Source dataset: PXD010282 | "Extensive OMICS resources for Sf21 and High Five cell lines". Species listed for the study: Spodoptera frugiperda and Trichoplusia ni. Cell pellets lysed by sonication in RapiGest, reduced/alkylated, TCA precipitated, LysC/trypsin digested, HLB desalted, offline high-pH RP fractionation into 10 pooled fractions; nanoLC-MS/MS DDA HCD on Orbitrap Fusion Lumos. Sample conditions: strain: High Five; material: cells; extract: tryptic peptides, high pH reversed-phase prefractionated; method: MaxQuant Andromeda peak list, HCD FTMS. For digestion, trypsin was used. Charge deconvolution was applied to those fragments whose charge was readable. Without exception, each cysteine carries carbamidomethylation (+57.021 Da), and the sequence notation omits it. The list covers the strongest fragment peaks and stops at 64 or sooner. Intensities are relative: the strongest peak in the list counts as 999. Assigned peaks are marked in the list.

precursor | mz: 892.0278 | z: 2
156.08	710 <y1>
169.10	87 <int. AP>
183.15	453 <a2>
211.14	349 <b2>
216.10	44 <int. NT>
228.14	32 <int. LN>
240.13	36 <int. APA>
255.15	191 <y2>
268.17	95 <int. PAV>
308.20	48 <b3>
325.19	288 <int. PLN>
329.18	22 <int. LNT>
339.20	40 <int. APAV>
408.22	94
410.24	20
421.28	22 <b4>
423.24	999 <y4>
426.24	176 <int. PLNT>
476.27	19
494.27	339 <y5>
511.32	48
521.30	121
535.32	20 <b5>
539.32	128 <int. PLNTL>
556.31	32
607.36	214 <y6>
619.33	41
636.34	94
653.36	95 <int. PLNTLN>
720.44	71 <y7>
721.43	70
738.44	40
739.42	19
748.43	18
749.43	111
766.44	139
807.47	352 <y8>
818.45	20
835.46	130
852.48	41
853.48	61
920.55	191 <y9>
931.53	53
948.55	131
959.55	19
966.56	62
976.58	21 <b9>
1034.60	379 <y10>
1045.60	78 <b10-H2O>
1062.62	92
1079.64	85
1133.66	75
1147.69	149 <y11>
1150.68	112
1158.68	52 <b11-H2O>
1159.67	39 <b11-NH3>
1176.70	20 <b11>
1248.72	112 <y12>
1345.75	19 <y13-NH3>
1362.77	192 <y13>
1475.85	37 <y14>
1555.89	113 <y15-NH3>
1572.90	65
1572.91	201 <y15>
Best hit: PLPLNTLNLSILAPAVH (prob. 0.99)
Modifications: none | Calculated mass: 1782.0404 Da | Precursor error: +0.4 ppm | Bond coverage: 14 of 16 | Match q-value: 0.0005 | Source protein: Eukaryotic translation elongation factor 1 epsilon-1 (LOC113495134, A0A7E5VMJ9) | Location: 156-172 | Observed mass: 1782.041 Da | Stretches of unproven order: P1-L2, P14-A15